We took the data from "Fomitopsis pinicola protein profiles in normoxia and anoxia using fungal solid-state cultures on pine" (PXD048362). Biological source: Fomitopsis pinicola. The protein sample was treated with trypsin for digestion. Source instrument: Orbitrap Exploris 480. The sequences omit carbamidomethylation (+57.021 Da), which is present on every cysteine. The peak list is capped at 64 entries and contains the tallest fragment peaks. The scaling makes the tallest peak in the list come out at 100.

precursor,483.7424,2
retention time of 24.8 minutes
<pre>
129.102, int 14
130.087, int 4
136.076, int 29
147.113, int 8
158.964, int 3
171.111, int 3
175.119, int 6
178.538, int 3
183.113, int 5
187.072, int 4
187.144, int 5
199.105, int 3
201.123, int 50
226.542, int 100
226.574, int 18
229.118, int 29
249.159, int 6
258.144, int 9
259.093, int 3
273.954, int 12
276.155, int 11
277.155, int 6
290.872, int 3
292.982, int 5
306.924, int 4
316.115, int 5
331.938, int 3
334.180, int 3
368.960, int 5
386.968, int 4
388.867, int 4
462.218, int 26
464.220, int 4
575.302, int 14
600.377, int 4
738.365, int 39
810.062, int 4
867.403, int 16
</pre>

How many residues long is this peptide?
Residues: 8.

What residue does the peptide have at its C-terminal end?
Lysine [K].

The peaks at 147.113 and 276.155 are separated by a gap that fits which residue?
Observed 129.042, residue mass 129.043, matched to glutamate (E).

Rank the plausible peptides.
VEYLGEEK, confident

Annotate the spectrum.
201.12: a2; 738.37: y6; 229.12: b2; 136.08: imm(Y); 462.22: y4; 867.40: y7; 129.10: y1-H2O; 575.30: y5; 276.16: y2; 258.14: y2-H2O; 147.11: y1; 249.16: YL-CO internal; 277.16: YL internal; 316.12: GEE internal; 187.07: GE internal; 130.09: y1-NH3; 171.11: LG internal; 259.09: EE internal

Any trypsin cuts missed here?
No site was missed.